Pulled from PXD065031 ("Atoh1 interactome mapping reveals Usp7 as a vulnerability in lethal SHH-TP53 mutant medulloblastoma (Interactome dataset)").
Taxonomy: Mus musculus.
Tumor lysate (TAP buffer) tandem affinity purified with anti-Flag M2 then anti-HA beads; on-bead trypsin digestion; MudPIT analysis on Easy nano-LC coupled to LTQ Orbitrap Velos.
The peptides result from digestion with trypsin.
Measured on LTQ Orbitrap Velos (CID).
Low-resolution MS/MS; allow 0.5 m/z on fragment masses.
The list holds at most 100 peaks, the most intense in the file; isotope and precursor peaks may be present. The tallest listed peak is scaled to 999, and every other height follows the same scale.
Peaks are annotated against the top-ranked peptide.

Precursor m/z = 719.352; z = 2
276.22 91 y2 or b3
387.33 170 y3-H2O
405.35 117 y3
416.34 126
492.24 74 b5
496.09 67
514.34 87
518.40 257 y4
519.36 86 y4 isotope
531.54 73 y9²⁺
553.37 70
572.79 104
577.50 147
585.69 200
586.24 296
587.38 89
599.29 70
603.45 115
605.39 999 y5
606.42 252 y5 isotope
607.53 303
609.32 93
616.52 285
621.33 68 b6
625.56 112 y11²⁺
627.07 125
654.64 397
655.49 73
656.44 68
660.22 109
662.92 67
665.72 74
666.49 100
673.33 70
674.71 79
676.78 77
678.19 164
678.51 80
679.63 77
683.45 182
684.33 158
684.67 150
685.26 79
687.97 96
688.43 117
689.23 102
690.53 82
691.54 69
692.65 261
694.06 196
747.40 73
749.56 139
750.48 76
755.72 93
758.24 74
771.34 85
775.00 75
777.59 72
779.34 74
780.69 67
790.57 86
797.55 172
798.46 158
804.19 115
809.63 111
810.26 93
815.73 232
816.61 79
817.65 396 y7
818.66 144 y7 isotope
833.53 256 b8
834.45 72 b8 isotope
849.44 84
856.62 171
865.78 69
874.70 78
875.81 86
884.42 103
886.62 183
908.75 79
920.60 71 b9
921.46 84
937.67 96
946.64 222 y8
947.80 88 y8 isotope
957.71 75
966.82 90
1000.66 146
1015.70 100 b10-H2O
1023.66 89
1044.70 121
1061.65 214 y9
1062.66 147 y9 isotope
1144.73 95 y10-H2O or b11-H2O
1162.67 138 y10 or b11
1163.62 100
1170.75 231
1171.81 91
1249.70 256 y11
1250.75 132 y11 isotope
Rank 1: TSSTDEVLSLEEK (high, 99%)
Elemental formula: C59H100N14O27; Species: Mus musculus